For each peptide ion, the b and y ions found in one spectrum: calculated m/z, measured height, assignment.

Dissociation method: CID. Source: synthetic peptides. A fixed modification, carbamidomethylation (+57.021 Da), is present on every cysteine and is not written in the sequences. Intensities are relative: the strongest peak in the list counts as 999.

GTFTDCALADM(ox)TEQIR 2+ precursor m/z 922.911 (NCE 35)
288.203[60] = y2
407.193[30] = b4
416.262[160] = y3
522.219[60] = b5
545.304[130] = y4
546.771[30] = y9^2
646.352[210] = y5
662.305[30] = y11^2
682.250[40] = b6
753.287[100] = b7
770.343[80] = y13^2
793.387[210] = y6
843.877[180] = y14^2
866.371[260] = b8
894.401[20] = y15^2
908.414[759] = y7
937.408[100] = b9
979.451[999] = y8
1052.435[130] = b10
1092.535[360] = y9
1163.573[200] = y10
1199.471[60] = b11
1300.518[50] = b12
1323.603[210] = y11
1429.561[100] = b13
1438.630[80] = y12
1539.678[50] = y13
1557.620[80] = b14
1670.704[160] = b15

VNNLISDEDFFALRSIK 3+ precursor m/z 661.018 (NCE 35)
214.119[40] = b2
328.162[50] = b3
441.246[90] = b4
491.298[20] = y8^2
548.811[10] = y9^2
554.330[130] = b5
613.332[40] = y10^2
616.414[20] = y5
641.362[20] = b6
670.846[50] = y11^2
714.362[360] = y12^2
770.904[999] = y13^2
827.446[230] = y14^2
884.467[559] = y15^2
885.431[20] = b8
917.970[10] = b16^2
941.489[140] = y16^2

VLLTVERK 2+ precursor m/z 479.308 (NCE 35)
147.113[60] = y1
213.160[410] = b2
266.166[30] = y4^2
303.214[230] = y2
316.690[20] = y5^2
326.244[90] = b3
373.232[999] = y6^2
406.255[10] = b7^2
427.292[90] = b4
429.774[350] = y7^2
432.257[210] = y3
526.360[40] = b5
531.325[310] = y4
632.373[749] = y5
655.403[60] = b6
745.457[839] = y6
811.504[90] = b7
858.541[30] = y7

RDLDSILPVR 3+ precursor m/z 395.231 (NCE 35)
186.124[120] = y3^2
242.666[230] = y4^2
274.187[20] = y2
294.143[30] = b5^2
299.208[30] = y5^2
342.724[30] = y6^2
350.685[270] = b6^2
371.240[999] = y3
407.227[420] = b7^2
484.324[450] = y4
500.246[20] = b4
587.278[160] = b5
700.362[420] = b6
813.446[30] = b7

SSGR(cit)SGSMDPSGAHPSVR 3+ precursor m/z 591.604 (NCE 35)
362.198[20] = y7^2
389.178[80] = b4
454.241[480] = y9^2
458.272[70] = y4
476.210[30] = b5
511.754[110] = y10^2
533.231[110] = b6
554.222[10] = b12^2
577.275[959] = y11^2
620.791[190] = y12^2
649.301[410] = y13^2
658.270[10] = b14^2
692.817[999] = y14^2
723.390[10] = y7
771.360[10] = y15^2
799.847[80] = b17^2
866.331[80] = b9
907.474[40] = y9

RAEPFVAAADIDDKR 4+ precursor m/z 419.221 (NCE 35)
301.158[100] = b5^2
301.823[10] = y8^3
303.214[40] = y2
323.680[60] = y5^2
325.502[290] = y9^3
350.692[270] = b6^2
357.188[30] = b3
358.524[390] = y10^3
381.193[20] = y6^2
386.211[130] = b7^2
407.547[20] = y11^3
439.898[30] = y12^3
452.230[260] = y8^2
454.241[140] = b4
482.912[90] = y13^3
487.749[999] = y9^2
533.268[10] = y4
537.283[340] = y10^2
601.309[390] = b5
610.817[10] = y11^2
700.378[100] = b6
771.415[10] = b7

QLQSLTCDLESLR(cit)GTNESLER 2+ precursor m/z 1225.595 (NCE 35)
504.278[70] = y4
570.325[20] = b5
633.320[50] = y5
747.363[160] = y6
801.893[40] = b14^2
848.411[80] = y7
905.432[999] = y8
946.430[50] = b8
997.478[10] = y17^2
1040.994[50] = y18^2
1059.514[30] = b9
1062.517[330] = y9
1105.024[30] = y19^2
1175.601[120] = y10
1188.557[110] = b10
1262.634[250] = y11
1275.589[40] = b11
1388.673[80] = b12
1391.676[120] = y12
1504.760[60] = y13
1545.758[80] = b13
1602.779[40] = b14
1619.787[50] = y14
1703.827[40] = b15
1779.818[80] = y15
1817.870[10] = b16
1880.865[70] = y16
1946.912[30] = b17
1993.949[10] = y17

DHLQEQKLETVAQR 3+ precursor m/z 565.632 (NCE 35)
175.119[20] = y1
253.093[390] = b2
287.669[30] = y5^2
303.178[40] = y2
312.143[10] = b5^2
366.177[200] = b3
374.215[250] = y3
376.172[10] = b6^2
408.732[20] = y7^2
440.220[60] = b7^2
472.780[80] = y8^2
473.283[190] = y4
494.236[120] = b4
496.762[240] = b8^2
536.809[240] = y9^2
561.283[20] = b9^2
574.331[470] = y5
601.330[80] = y10^2
611.807[60] = b10^2
623.278[190] = b5
661.341[110] = b11^2
665.360[400] = y11^2
696.859[20] = b12^2
703.373[559] = y6
721.902[999] = y12^2
751.337[220] = b6
760.889[20] = b13^2
790.431[20] = y13^2
816.457[270] = y7
879.432[120] = b7
944.552[20] = y8
1121.559[20] = b9

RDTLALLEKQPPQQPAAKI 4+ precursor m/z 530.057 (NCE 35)
250.166[100] = y5^2
260.197[20] = y2
335.698[30] = b6^2
378.224[20] = y7^2
392.240[120] = b7^2
402.572[10] = y11^3
422.579[20] = b11^3
445.586[20] = y12^3
454.930[20] = b12^3
456.761[40] = b8^2
475.277[80] = y9^2
483.280[90] = y13^3
486.267[50] = b4
497.616[270] = b13^3
499.324[529] = y5
520.809[999] = b9^2
539.306[20] = y10^2
540.302[350] = b14^3
544.654[20] = y15^3
557.304[110] = b5
572.653[20] = b15^3
584.838[290] = b10^2
596.332[40] = b16^3
603.354[50] = y11^2
620.011[80] = b17^3
627.382[60] = y6
633.364[70] = b11^2
662.709[80] = b18^3
667.875[240] = y12^2
670.388[200] = b6
681.891[10] = b12^2
724.417[110] = y13^2
745.920[70] = b13^2
780.959[20] = y14^2
783.472[40] = b7
809.949[150] = b14^2
912.515[30] = b8
929.513[30] = b17^2
1040.610[20] = b9

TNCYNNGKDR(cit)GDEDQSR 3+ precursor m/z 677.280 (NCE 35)
216.098[80] = b2
262.151[20] = y2
376.129[80] = b3
390.210[100] = y3
403.667[30] = y7^2
505.237[140] = y4
534.214[30] = b9^2
539.192[80] = b4
603.771[90] = y10^2
612.757[140] = b10^2
632.282[190] = y11^2
634.279[150] = y5
641.267[80] = b11^2
653.235[50] = b5
689.303[60] = y12^2
698.781[30] = b12^2
746.325[340] = y13^2
749.306[110] = y6
763.302[10] = b13^2
767.278[30] = b6
806.328[529] = y7
820.816[70] = b14^2
824.299[10] = b7
827.856[579] = y14^2
884.845[20] = b15^2
907.872[999] = y15^2
928.361[20] = b16^2
952.394[30] = b8
963.413[30] = y8
964.893[50] = y16^2
1067.421[30] = b9
1078.440[20] = y9

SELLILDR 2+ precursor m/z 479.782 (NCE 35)
175.119[50] = y1
217.082[460] = b2
290.146[260] = y2
330.166[519] = b3
371.745[90] = y6^2
403.230[849] = y3
436.266[60] = y7^2
443.250[709] = b4
516.314[999] = y4
556.334[509] = b5
629.398[619] = y5
669.418[200] = b6
742.482[809] = y6
784.445[40] = b7